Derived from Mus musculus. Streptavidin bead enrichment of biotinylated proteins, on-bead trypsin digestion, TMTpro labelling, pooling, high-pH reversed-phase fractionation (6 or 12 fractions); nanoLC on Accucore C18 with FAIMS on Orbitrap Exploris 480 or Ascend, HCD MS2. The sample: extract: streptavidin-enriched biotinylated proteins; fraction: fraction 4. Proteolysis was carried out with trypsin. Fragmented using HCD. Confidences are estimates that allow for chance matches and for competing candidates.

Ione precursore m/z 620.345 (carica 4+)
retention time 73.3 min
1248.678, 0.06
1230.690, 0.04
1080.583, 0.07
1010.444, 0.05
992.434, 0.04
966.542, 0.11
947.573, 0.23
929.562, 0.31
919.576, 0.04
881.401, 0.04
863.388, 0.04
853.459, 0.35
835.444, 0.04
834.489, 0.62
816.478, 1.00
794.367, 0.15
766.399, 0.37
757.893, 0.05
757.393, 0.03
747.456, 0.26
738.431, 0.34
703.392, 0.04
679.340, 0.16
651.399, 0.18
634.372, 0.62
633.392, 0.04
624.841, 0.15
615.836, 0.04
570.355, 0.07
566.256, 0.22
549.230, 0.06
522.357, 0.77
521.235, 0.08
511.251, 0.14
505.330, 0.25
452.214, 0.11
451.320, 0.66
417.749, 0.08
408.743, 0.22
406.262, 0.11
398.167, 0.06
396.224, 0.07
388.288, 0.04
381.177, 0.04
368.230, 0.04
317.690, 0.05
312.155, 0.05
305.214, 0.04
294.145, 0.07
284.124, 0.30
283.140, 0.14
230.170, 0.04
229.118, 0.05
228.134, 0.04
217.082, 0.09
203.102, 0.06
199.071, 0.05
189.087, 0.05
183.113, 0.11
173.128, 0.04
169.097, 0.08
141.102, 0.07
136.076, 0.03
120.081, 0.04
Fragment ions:
* 141.102 = int(PA-28)
* 169.097 = int(PA)
* 189.087 = int(SE-28)
* 199.071 = int(SE-18)
* 217.082 = int(SE)
* 228.134 = int(NL)
* 229.118 = int(VE)
* 283.140 = int(PAN)
* 284.124 = int(PAD)
* 305.214 = tag ion
* 317.690 = y(3)-17^2
* 381.177 = int(PADP)
* 396.224 = int(PANL)
* 398.167 = int(DPAN)
* 406.262 = b(1)
* 451.320 = y(1)
* 452.214 = int(PADPA)
* 505.330 = b(2)
* 511.251 = int(PANLD)
* 522.357 = y(2)
* 566.256 = int(PADPAN)
* 624.841 = y(9)^2
* 633.392 = y(3)-18
* 634.372 = b(3)
* 651.399 = y(3)
* 738.431 = y(4)
* 747.456 = b(4)
* 757.393 = y(12)-18^2
* 757.893 = y(12)-17^2
* 766.399 = y(12)^2
* 816.478 = b(5)-18
* 834.489 = b(5)
* 835.444 = y(5)-18
* 853.459 = y(5)
* 919.576 = a(6)
* 929.562 = b(6)-18
* 947.573 = b(6)
* 966.542 = y(6)
* 1080.583 = y(7)
* 1230.690 = b(9)
* 1248.678 = y(9)
Proposed peptides:
  (tmtpro)-TVELSIPADPANLDSEAK(tmtpro) (confidence 99%)
Molecular formula: C96[13C]14H182N22[15N]4O37
Calculated mass: 2477.3510 Da
Explained intensity: 84%
Bonds covered: 14 of 17
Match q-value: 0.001
Protein match: Acetyl-CoA carboxylase 1 (Acaca, Q5SWU9)
Position in protein: 1991-2008
Taxon: Mus musculus
Measured neutral mass: 2477.351 Da
Residues the ladder does not order: P7-D9, P10-A11